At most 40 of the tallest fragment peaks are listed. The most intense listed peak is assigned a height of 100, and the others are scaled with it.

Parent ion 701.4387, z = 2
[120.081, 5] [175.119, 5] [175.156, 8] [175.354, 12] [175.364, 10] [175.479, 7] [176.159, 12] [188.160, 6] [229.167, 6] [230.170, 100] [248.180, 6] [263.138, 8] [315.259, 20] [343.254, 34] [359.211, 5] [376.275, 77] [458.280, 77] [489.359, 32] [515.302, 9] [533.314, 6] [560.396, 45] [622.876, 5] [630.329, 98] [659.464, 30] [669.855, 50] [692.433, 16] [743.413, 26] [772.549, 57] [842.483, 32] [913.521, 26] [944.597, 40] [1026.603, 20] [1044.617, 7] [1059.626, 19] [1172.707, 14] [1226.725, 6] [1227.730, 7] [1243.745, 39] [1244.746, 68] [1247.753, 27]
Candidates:
1. [TMT6plex]-LN[Deamidated]GDIVALK[TMT6plex]	firm, 99%
Formula: C58[13C]8H114N12[15N]2O18 | Calculated mass: 1400.8645 Da | Precursor mass error: -1.2 ppm | Intensity explained: 70% | Bonds covered: 8 of 8 | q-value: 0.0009 | Precursor neutral mass: 1400.863 Da
Fragment assignments: 230.17 intact tag, 315.26 a1, 343.25 b1, 376.28 y1, 458.28 b2, 489.36 y2, 515.30 b3, 560.40 y3, 630.33 b4, 659.46 y4, 692.43 parent-H2O++, 743.41 b5, 772.55 y5, 842.48 b6, 913.52 b7, 944.60 y7, 1026.60 b8, 1059.63 y8

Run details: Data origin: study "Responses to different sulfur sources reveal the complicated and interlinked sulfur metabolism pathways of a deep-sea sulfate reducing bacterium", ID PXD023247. The sample is from Oceanidesulfovibrio marinus. Sample conditions: run type: fraction series; strain: CS1; material: cells. Enzymatic digestion was performed using trypsin. Spectra were acquired by HCD fragmentation; the instrument was Q Exactive Plus.